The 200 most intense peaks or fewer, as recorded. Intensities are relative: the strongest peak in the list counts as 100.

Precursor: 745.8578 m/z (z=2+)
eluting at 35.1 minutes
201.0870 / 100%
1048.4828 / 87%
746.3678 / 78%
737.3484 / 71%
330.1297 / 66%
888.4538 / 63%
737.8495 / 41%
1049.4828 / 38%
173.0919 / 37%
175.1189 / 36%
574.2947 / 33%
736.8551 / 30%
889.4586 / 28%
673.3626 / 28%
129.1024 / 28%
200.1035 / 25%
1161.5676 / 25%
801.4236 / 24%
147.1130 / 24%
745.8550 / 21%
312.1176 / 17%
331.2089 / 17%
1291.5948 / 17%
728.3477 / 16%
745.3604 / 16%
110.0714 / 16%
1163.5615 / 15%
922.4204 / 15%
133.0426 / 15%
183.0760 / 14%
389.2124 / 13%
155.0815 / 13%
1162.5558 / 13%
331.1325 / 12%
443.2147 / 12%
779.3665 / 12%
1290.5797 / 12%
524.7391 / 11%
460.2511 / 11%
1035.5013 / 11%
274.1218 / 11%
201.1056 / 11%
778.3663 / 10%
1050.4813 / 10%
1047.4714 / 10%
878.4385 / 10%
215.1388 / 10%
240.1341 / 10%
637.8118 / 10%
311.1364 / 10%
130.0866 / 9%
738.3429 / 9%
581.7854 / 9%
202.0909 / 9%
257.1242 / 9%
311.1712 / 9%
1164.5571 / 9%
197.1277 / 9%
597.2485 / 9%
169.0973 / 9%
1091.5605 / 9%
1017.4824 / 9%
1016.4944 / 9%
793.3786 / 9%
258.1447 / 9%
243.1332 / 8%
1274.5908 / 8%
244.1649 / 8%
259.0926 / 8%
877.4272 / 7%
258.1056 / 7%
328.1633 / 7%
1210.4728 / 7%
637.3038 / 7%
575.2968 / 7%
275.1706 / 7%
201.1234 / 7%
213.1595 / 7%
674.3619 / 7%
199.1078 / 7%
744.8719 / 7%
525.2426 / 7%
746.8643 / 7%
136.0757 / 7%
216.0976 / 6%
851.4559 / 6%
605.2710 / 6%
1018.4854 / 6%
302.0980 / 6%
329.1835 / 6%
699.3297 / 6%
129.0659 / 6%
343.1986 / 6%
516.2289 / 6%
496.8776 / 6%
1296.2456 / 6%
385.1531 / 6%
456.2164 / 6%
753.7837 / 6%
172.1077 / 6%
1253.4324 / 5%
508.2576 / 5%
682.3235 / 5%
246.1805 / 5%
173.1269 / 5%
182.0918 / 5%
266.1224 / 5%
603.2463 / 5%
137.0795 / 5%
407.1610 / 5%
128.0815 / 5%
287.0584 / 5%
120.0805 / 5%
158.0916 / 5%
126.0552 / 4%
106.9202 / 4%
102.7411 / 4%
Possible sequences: {"AEELC[+57.0215]SQVNEGVR": "99%"}
PTMs: carbamidomethylation on C5 | Calculated monoisotopic mass: 1489.6831 Da | Explained intensity: 44% | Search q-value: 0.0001
Peak assignments:
m/z 201.09: b2
m/z 1048.48: y9
m/z 330.13: b3
m/z 888.45: y8
m/z 1049.48: y9 iso1
m/z 173.09: a2
m/z 175.12: y1
m/z 574.29: y5
m/z 889.46: y8 iso1
m/z 673.36: y6
m/z 1161.57: y10
m/z 801.42: y7
m/z 312.12: b3-18
m/z 331.21: y3
m/z 133.04: immonium C(cam)
m/z 183.08: b2-18
m/z 331.13: b3 iso1
m/z 443.21: b4
m/z 460.25: y4
m/z 274.12: int. LC[+57.0215]
m/z 1050.48: y9 iso2
m/z 215.14: int. EL-28
m/z 202.09: b2 iso1
m/z 243.13: int. EL
m/z 259.09: int. EE
m/z 575.30: y5 iso1
m/z 674.36: y6 iso1
m/z 216.10: int. SQ
m/z 516.23: y9-17^2+
m/z 603.25: b5
m/z 158.09: y1-17
Probable second peptide in the scan: AQQQLEQEFNQK (2+, m/z 745.87): y1 147.11, b2 200.10, y2 275.17, b3 328.16, y3 389.21, y6 793.38, y7 922.42, y9 1163.56

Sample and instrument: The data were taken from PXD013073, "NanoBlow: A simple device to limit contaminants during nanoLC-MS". Sample origin: Mus musculus. Digestion was done with trypsin. Peptides were fragmented with HCD and the spectra were recorded on Q Exactive.